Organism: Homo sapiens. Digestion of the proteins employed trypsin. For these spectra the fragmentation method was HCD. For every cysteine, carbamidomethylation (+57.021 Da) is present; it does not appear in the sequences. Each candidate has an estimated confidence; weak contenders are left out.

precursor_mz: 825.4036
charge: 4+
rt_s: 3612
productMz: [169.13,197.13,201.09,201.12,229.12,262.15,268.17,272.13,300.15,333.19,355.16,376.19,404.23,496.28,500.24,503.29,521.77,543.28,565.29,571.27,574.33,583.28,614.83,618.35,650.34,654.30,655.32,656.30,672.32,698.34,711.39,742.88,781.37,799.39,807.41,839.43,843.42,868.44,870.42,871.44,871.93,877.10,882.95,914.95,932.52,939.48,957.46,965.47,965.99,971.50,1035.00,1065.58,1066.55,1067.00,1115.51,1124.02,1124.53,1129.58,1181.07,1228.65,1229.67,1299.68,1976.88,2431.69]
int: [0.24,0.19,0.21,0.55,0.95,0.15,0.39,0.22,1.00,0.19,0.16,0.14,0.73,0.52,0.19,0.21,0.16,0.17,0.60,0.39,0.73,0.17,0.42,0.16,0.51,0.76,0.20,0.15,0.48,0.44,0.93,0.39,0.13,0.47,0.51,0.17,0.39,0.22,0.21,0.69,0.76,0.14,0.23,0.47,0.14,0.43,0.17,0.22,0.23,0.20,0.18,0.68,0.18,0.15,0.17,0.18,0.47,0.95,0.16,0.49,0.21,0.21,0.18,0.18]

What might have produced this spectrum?
1) VEAAEATPVALDSDTSGAENAAVSAM[Oxidation]LHAVAASR, very strong

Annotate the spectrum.
169.13 -> int PV-CO, 197.13 -> int PV, 201.09 -> int EA, 201.12 -> a2, 229.12 -> b2, 262.15 -> y2, 268.17 -> int PVA, 272.13 -> int EAA, 300.15 -> b3, 333.19 -> y3, 404.23 -> y4, 496.28 -> int PVALD, 500.24 -> b5, 503.29 -> y5, 521.77 -> y10++, 543.28 -> a6, 565.29 -> y11++, 571.27 -> b6, 574.33 -> y6, 614.83 -> y12++, 618.35 -> y13-CH4SO++, 650.34 -> y13++, 654.30 -> b7-H2O, 672.32 -> b7, 711.39 -> y7, 742.88 -> y15++, 807.41 -> y16++, 839.43 -> y18-CH4SO++, 868.44 -> b9, 871.44 -> y18++, 914.95 -> y19++, 939.48 -> b10, 965.47 -> y20++, 971.50 -> y9, 1065.58 -> y11-CH4SO, 1115.51 -> y23-NH3++, 1124.02 -> y23++, 1129.58 -> y11, 1228.65 -> y12, 1299.68 -> y13

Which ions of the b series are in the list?
b2, b3, b5, b6, b7, b9 and b10.